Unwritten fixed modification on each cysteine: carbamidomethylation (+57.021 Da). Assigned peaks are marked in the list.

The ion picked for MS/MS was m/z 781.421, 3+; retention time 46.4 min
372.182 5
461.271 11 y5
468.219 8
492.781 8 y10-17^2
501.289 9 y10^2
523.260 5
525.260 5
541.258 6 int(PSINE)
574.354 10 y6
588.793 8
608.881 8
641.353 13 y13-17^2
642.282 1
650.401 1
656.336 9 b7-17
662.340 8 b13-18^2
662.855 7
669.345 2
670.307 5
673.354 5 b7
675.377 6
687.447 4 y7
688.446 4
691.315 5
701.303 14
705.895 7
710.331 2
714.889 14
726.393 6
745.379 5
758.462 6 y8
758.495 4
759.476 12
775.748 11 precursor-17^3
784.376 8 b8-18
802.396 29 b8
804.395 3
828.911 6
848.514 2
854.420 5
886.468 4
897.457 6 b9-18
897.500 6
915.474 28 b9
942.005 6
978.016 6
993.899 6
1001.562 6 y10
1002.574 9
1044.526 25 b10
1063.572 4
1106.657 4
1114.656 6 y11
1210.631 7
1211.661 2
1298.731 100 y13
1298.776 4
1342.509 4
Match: KSSADAIEIEPSINEALLAATAK
Est. probability: 90%
Calculated monoisotopic mass: 2341.2377 Da
Bond coverage: 10 of 22
From protein: AAA+ ATPase domain-containing protein (CHLRE_03g144967v5, A0A2K3DV76)
Order taken from the database: K1-I7, P11-S12, N14-E15, A19-K23

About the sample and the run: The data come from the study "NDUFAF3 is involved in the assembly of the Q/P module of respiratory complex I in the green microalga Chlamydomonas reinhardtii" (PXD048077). Taxon: Chlamydomonas reinhardtii. Experimental condition: material: purified mitochondria; extract: immunoprecipitation eluate. The sample was digested using trypsin. MS used: Q Exactive.